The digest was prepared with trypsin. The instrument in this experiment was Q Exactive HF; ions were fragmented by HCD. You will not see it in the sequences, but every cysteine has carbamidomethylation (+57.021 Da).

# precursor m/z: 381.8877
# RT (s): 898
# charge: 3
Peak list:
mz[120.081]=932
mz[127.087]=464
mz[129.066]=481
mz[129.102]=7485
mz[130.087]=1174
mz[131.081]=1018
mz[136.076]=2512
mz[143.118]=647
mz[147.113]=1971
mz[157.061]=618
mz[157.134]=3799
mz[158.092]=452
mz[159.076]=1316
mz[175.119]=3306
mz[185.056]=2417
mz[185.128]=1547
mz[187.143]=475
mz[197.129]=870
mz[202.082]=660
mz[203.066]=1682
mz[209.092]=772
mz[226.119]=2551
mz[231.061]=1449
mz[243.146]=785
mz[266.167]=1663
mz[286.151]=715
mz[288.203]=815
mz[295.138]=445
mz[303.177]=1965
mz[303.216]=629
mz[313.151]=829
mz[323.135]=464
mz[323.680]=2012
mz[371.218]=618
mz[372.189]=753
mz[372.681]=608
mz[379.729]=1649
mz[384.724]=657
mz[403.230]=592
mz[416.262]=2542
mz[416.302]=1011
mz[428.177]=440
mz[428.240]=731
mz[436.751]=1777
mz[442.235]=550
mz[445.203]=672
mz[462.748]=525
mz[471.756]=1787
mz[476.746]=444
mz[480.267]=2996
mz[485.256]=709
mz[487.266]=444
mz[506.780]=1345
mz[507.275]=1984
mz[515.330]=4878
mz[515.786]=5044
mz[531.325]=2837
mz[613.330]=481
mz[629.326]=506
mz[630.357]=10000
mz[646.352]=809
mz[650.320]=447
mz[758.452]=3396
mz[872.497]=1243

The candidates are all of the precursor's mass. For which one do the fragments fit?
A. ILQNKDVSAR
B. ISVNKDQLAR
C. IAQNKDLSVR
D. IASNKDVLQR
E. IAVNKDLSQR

Selected: D, IASNKDVLQR. b and y ions with a match: 2 for A, 2 for B, 4 for C, 13 for D and 5 for E.

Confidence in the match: 0.99
What each peak is: 175.119 (y1); 303.177 (y2); 416.262 (y3); 515.330 (y4); 630.357 (y5); 758.452 (y6); 379.729 (y6(2+)); 872.497 (y7); 436.751 (y7(2+)); 480.267 (y8(2+)); 515.786 (y9(2+)); 185.128 (b2); 629.326 (b6); 158.092 (y1-17); 286.151 (y2-17); 613.330 (y5-17); 371.218 (y6-17(2+)); 428.240 (y7-17(2+)); 471.756 (y8-17(2+)); 506.780 (y9-18(2+)); 507.275 (y9-17(2+)); 157.134 (a2); 131.081 (internal AS-28); 159.076 (internal AS); 202.082 (internal SN); 243.146 (internal NK); 445.203 (internal SNKD)